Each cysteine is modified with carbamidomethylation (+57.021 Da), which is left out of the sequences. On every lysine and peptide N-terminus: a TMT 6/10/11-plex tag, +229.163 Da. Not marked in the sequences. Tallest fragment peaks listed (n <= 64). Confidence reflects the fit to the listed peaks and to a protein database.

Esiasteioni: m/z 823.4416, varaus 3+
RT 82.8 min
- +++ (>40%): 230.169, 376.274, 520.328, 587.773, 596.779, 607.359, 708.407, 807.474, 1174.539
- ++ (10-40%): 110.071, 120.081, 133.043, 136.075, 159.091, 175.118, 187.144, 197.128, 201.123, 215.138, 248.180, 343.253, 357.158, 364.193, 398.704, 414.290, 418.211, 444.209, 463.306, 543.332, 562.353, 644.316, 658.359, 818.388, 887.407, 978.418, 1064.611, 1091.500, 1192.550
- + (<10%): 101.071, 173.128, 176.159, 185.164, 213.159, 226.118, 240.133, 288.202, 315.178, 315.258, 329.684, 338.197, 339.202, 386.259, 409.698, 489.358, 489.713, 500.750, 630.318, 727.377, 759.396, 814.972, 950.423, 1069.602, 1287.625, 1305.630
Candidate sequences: {"IAEDCCLTIVGSLVTSGSK": "very high"}
Formula: C99[13C]8H184N24[15N]2O35S2 | Calculated monoisotopic mass: 2467.3068 Da | Bond coverage: 16 of 18 | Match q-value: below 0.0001 | Organism: Mus musculus | Measured neutral mass: 2467.303 Da | Order taken from the database: G11-L13
Fragment assignments: 376.274 is y1 +K; 463.306 is y2 +S; 520.328 is y3 +G; 607.359 is y4 +S; 708.407 is y5 +T; 807.474 is y6 +V; 1064.611 is y9 +GSL; 343.253 is b1 +I; 414.290 is b2 +A; 543.332 is b3 +E; 658.359 is b4 +D; 818.388 is b5 +C; 978.418 is b6 +C; 1091.500 is b7 +L; 1192.550 is b8 +T; 1305.630 is b9 +I; 1174.539 is b8-H2O; 1287.625 is b9-H2O; 315.258 is a1; 950.423 is a6; 173.128 is internal-SL-CO; 185.164 is internal-IV-CO; 187.144 is internal-LT-CO; 197.128 is internal-LT-H2O; 201.123 is internal-SL; 213.159 is internal-IV; 215.138 is internal-LT; 133.043 is imm(C(cam)); 230.169 is whole tag

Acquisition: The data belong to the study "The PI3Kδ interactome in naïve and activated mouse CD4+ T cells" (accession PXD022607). Sample: Mus musculus. Recorded for this sample: material: CD4+ T cell blasts; extract: streptavidin affinity purification; mixed: p110δ-AviTag vs control pull-down, unstimulated vs TCR-stimulated. Proteins were proteolysed with trypsin. Instrument: Q Exactive Plus; fragmentation: HCD.